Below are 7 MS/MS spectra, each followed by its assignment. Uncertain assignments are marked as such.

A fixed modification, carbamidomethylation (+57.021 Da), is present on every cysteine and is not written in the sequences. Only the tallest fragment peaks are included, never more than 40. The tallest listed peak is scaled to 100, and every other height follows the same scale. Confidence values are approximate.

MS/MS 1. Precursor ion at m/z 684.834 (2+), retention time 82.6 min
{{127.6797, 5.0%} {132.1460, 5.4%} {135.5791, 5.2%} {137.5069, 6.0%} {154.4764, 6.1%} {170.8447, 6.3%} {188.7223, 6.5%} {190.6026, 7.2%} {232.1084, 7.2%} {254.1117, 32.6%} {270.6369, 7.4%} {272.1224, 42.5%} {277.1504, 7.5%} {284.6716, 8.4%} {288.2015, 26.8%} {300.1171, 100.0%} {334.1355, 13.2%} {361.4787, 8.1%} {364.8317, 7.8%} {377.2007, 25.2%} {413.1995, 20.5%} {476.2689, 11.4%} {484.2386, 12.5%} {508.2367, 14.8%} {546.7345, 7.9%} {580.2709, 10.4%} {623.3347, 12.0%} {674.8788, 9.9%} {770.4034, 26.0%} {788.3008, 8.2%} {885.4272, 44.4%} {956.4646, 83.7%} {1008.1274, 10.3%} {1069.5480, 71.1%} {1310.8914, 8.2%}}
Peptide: (+27.99)-DGVIADFFVTEK
Conf.: good, 85%
Alternatives: none
PTMs: formylation on the N-terminus
Neutral mass: 1367.653 Da
Identified fragments:
{{127.6797, 5.0%}[?] {132.1460, 5.4%}[?] {135.5791, 5.2%}[?] {137.5069, 6.0%}[?] {154.4764, 6.1%}[?] {170.8447, 6.3%}[?] {188.7223, 6.5%}[?] {190.6026, 7.2%}[?] {232.1084, 7.2%}[?] {254.1117, 32.6%}[?] {270.6369, 7.4%}[?] {272.1224, 42.5%}[a3] {277.1504, 7.5%}[?] {284.6716, 8.4%}[?] {288.2015, 26.8%}[?] {300.1171, 100.0%}[b3] {334.1355, 13.2%}[int(ADF)] {361.4787, 8.1%}[?] {364.8317, 7.8%}[?] {377.2007, 25.2%}[y3] {413.1995, 20.5%}[b4] {476.2689, 11.4%}[y4] {484.2386, 12.5%}[b5] {508.2367, 14.8%}[?] {546.7345, 7.9%}[?] {580.2709, 10.4%}[?] {623.3347, 12.0%}[y5] {674.8788, 9.9%}[?] {770.4034, 26.0%}[y6] {788.3008, 8.2%}[?] {885.4272, 44.4%}[y7] {956.4646, 83.7%}[y8] {1008.1274, 10.3%}[?] {1069.5480, 71.1%}[y9] {1310.8914, 8.2%}[?]}

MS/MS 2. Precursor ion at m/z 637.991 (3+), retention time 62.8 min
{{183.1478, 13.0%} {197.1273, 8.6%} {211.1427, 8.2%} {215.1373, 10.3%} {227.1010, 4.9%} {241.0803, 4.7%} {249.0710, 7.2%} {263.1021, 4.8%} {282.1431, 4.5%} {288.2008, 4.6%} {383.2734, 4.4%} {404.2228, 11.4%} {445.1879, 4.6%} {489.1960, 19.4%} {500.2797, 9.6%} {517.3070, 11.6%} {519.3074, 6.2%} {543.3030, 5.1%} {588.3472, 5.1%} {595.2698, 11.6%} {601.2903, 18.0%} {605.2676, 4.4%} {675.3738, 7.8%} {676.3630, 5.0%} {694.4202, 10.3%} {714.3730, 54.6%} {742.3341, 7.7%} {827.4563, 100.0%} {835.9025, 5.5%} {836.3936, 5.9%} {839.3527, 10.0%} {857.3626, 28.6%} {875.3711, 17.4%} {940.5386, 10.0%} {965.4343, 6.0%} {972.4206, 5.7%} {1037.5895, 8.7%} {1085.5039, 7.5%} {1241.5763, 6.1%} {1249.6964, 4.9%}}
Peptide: EEKPEFDPILLRPVDD
Conf.: good, 90%
Alternatives: none
PTMs: none
Neutral mass: 1910.951 Da
Cleavage: one end was not made by the enzyme
Identified fragments:
{{183.1478, 13.0%}[int(PI-CO)] {197.1273, 8.6%}[int(PV)] {211.1427, 8.2%}[int(PI)] {215.1373, 10.3%}[?] {227.1010, 4.9%}[int(PE)] {241.0803, 4.7%}[b2-H2O] {249.0710, 7.2%}[y2] {263.1021, 4.8%}[int(FD)] {282.1431, 4.5%}[?] {288.2008, 4.6%}[?] {383.2734, 4.4%}[int(LLR)] {404.2228, 11.4%}[?] {445.1879, 4.6%}[y4] {489.1960, 19.4%}[int(PEFD)] {500.2797, 9.6%}[?] {517.3070, 11.6%}[?] {519.3074, 6.2%}[?] {543.3030, 5.1%}[?] {588.3472, 5.1%}[?] {595.2698, 11.6%}[b5-H2O] {601.2903, 18.0%}[y5] {605.2676, 4.4%}[?] {675.3738, 7.8%}[?] {676.3630, 5.0%}[?] {694.4202, 10.3%}[?] {714.3730, 54.6%}[y6] {742.3341, 7.7%}[b6-H2O] {827.4563, 100.0%}[y7] {835.9025, 5.5%}[?] {836.3936, 5.9%}[?] {839.3527, 10.0%}[?] {857.3626, 28.6%}[b7-H2O] {875.3711, 17.4%}[b7] {940.5386, 10.0%}[y8] {965.4343, 6.0%}[?] {972.4206, 5.7%}[b8] {1037.5895, 8.7%}[y9] {1085.5039, 7.5%}[b9] {1241.5763, 6.1%}[?] {1249.6964, 4.9%}[?]}

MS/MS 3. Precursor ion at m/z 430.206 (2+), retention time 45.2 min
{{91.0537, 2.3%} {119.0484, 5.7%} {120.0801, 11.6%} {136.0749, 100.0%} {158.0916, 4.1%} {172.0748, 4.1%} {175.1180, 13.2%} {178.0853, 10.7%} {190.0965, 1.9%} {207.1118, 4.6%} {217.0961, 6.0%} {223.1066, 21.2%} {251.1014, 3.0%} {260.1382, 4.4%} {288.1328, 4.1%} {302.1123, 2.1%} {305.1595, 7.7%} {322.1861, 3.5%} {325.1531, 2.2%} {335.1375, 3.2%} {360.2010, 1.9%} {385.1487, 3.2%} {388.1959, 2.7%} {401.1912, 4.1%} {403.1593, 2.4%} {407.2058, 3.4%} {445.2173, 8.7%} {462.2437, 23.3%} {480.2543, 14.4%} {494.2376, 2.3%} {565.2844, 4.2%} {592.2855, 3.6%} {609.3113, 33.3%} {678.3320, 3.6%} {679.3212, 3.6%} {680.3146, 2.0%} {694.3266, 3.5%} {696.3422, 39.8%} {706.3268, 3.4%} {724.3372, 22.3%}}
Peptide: YSFGT(-18.01)FR
Conf.: good, 90%
Alternatives: none
PTMs: dehydration on T5
Neutral mass: 858.397 Da
Identified fragments:
{{91.0537, 2.3%}[?] {119.0484, 5.7%}[?] {120.0801, 11.6%}[imm. F] {136.0749, 100.0%}[imm. Y] {158.0916, 4.1%}[y1-NH3] {172.0748, 4.1%}[?] {175.1180, 13.2%}[y1] {178.0853, 10.7%}[?] {190.0965, 1.9%}[?] {207.1118, 4.6%}[?] {217.0961, 6.0%}[?] {223.1066, 21.2%}[a2] {251.1014, 3.0%}[b2] {260.1382, 4.4%}[?] {288.1328, 4.1%}[int(FGT(-18.01))] {302.1123, 2.1%}[?] {305.1595, 7.7%}[y5++] {322.1861, 3.5%}[y2] {325.1531, 2.2%}[?] {335.1375, 3.2%}[?] {360.2010, 1.9%}[?] {385.1487, 3.2%}[?] {388.1959, 2.7%}[y3-NH3] {401.1912, 4.1%}[?] {403.1593, 2.4%}[?] {407.2058, 3.4%}[?] {445.2173, 8.7%}[y4-NH3] {462.2437, 23.3%}[y4] {480.2543, 14.4%}[?] {494.2376, 2.3%}[?] {565.2844, 4.2%}[?] {592.2855, 3.6%}[y5-NH3] {609.3113, 33.3%}[y5] {678.3320, 3.6%}[y6-H2O] {679.3212, 3.6%}[y6-NH3] {680.3146, 2.0%}[?] {694.3266, 3.5%}[?] {696.3422, 39.8%}[y6] {706.3268, 3.4%}[?] {724.3372, 22.3%}[?]}

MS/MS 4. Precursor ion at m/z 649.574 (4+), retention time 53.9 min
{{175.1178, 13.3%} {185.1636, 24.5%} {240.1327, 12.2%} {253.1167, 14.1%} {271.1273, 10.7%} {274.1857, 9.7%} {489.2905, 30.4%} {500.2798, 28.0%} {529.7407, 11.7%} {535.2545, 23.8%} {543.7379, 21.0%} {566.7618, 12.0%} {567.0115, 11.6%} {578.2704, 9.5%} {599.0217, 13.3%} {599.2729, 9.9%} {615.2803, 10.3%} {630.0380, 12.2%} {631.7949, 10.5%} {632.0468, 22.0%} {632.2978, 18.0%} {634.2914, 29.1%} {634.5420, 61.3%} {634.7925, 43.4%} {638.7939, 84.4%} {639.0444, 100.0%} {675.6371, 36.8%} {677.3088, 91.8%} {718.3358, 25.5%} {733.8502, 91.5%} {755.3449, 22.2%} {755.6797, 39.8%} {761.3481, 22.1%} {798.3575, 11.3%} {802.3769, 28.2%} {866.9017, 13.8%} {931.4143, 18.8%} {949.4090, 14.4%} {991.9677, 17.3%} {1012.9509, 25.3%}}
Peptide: unassigned
Neutral mass: 2594.267 Da

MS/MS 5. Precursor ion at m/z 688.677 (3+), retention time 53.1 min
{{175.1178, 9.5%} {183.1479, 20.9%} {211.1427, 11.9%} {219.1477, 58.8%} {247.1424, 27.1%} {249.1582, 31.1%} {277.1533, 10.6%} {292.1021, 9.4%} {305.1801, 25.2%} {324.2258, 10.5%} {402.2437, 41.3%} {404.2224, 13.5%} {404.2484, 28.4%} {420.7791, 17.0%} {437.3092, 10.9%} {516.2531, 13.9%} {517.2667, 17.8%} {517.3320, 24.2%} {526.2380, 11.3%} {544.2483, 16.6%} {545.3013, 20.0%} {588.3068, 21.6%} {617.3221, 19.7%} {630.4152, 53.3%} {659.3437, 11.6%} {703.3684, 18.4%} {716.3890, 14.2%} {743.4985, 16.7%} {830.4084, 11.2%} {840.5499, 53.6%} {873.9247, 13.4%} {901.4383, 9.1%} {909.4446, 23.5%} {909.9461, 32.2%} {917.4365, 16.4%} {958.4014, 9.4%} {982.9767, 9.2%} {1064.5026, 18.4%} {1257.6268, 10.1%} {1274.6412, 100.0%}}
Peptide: VFAYATHPIFSGNAAN(+0.98)NLR
Conf.: good, 95%
Alternatives: none
PTMs: deamidation on N16
Neutral mass: 2063.009 Da
Identified fragments:
{{175.1178, 9.5%}[y1] {183.1479, 20.9%}[int(PI-CO)] {211.1427, 11.9%}[int(PI)] {219.1477, 58.8%}[a2] {247.1424, 27.1%}[b2] {249.1582, 31.1%}[?] {277.1533, 10.6%}[?] {292.1021, 9.4%}[?] {305.1801, 25.2%}[?] {324.2258, 10.5%}[?] {402.2437, 41.3%}[y3] {404.2224, 13.5%}[?] {404.2484, 28.4%}[?] {420.7791, 17.0%}[?] {437.3092, 10.9%}[?] {516.2531, 13.9%}[?] {517.2667, 17.8%}[y4] {517.3320, 24.2%}[?] {526.2380, 11.3%}[?] {544.2483, 16.6%}[?] {545.3013, 20.0%}[?] {588.3068, 21.6%}[y5] {617.3221, 19.7%}[?] {630.4152, 53.3%}[?] {659.3437, 11.6%}[y6] {703.3684, 18.4%}[?] {716.3890, 14.2%}[?] {743.4985, 16.7%}[?] {830.4084, 11.2%}[y8] {840.5499, 53.6%}[?] {873.9247, 13.4%}[y16++] {901.4383, 9.1%}[?] {909.4446, 23.5%}[y17++] {909.9461, 32.2%}[y17++ isotope] {917.4365, 16.4%}[y9] {958.4014, 9.4%}[?] {982.9767, 9.2%}[y18++] {1064.5026, 18.4%}[y10] {1257.6268, 10.1%}[?] {1274.6412, 100.0%}[y12]}

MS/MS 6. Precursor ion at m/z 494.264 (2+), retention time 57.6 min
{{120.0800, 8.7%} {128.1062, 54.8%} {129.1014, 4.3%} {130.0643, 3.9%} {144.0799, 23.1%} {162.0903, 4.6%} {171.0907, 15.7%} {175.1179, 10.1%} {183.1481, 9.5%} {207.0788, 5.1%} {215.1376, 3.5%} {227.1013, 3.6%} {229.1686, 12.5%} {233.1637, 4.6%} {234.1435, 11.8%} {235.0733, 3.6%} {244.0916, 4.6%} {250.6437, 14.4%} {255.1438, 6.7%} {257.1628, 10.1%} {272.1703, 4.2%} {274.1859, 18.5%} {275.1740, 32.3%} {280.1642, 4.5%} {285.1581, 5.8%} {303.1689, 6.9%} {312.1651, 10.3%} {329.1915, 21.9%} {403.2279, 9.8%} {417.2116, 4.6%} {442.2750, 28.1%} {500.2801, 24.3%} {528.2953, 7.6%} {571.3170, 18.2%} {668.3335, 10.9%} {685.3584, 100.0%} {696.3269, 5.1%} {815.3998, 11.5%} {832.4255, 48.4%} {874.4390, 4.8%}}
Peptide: (+42.01)-LFNELGPR
Conf.: good, 85%
Alternatives: none
PTMs: acetylation on the N-terminus
Neutral mass: 986.513 Da
Identified fragments:
{{120.0800, 8.7%}[imm. F] {128.1062, 54.8%}[a1] {129.1014, 4.3%}[?] {130.0643, 3.9%}[?] {144.0799, 23.1%}[?] {162.0903, 4.6%}[?] {171.0907, 15.7%}[?] {175.1179, 10.1%}[y1] {183.1481, 9.5%}[?] {207.0788, 5.1%}[?] {215.1376, 3.5%}[?] {227.1013, 3.6%}[?] {229.1686, 12.5%}[?] {233.1637, 4.6%}[?] {234.1435, 11.8%}[?] {235.0733, 3.6%}[?] {244.0916, 4.6%}[int(NE)] {250.6437, 14.4%}[?] {255.1438, 6.7%}[y2-NH3] {257.1628, 10.1%}[?] {272.1703, 4.2%}[y2] {274.1859, 18.5%}[?] {275.1740, 32.3%}[a2] {280.1642, 4.5%}[?] {285.1581, 5.8%}[b2-H2O] {303.1689, 6.9%}[b2] {312.1651, 10.3%}[y3-NH3] {329.1915, 21.9%}[y3] {403.2279, 9.8%}[?] {417.2116, 4.6%}[b3] {442.2750, 28.1%}[y4] {500.2801, 24.3%}[?] {528.2953, 7.6%}[?] {571.3170, 18.2%}[y5] {668.3335, 10.9%}[y6-NH3] {685.3584, 100.0%}[y6] {696.3269, 5.1%}[?] {815.3998, 11.5%}[y7-NH3] {832.4255, 48.4%}[y7] {874.4390, 4.8%}[?]}

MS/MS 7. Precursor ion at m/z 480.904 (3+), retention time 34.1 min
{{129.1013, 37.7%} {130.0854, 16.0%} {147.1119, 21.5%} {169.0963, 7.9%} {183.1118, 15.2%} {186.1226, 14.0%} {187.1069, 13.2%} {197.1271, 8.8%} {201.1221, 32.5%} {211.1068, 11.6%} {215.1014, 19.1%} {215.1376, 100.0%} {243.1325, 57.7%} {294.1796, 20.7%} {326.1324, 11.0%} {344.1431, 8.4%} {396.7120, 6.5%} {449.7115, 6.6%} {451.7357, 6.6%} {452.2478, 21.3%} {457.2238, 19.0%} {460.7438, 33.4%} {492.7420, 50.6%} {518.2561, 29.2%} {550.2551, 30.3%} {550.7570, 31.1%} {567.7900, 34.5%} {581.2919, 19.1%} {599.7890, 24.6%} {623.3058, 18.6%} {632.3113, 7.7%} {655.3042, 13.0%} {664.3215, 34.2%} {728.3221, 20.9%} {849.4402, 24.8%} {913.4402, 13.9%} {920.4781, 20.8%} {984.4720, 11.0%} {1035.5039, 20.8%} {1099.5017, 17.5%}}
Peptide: LEVDAGKM(+15.99)EGTFK
Conf.: firm, 99%
Alternatives: none
PTMs: oxidation on M8
Neutral mass: 1439.690 Da
Cleavage: one end was not made by the enzyme
Identified fragments:
{{129.1013, 37.7%}[y1-H2O] {130.0854, 16.0%}[y1-NH3] {147.1119, 21.5%}[y1] {169.0963, 7.9%}[?] {183.1118, 15.2%}[?] {186.1226, 14.0%}[int(GK)] {187.1069, 13.2%}[int(VD-CO)] {197.1271, 8.8%}[?] {201.1221, 32.5%}[?] {211.1068, 11.6%}[?] {215.1014, 19.1%}[int(VD)] {215.1376, 100.0%}[a2] {243.1325, 57.7%}[b2] {294.1796, 20.7%}[y2] {326.1324, 11.0%}[int(EVD-H2O)] {344.1431, 8.4%}[int(EVD)] {396.7120, 6.5%}[?] {449.7115, 6.6%}[?] {451.7357, 6.6%}[?] {452.2478, 21.3%}[y4] {457.2238, 19.0%}[b4] {460.7438, 33.4%}[y9-CH4SO++] {492.7420, 50.6%}[y9++] {518.2561, 29.2%}[y10-CH4SO++] {550.2551, 30.3%}[y10++] {550.7570, 31.1%}[y10++ isotope] {567.7900, 34.5%}[y11-CH4SO++] {581.2919, 19.1%}[y5] {599.7890, 24.6%}[y11++] {623.3058, 18.6%}[?] {632.3113, 7.7%}[?] {655.3042, 13.0%}[y12-H2O++] {664.3215, 34.2%}[y6-CH4SO] {728.3221, 20.9%}[y6] {849.4402, 24.8%}[y8-CH4SO] {913.4402, 13.9%}[y8] {920.4781, 20.8%}[y9-CH4SO] {984.4720, 11.0%}[y9] {1035.5039, 20.8%}[y10-CH4SO] {1099.5017, 17.5%}[y10]}

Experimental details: Proteins were subjected to digestion with trypsin. Measured on Orbitrap Fusion Lumos (HCD).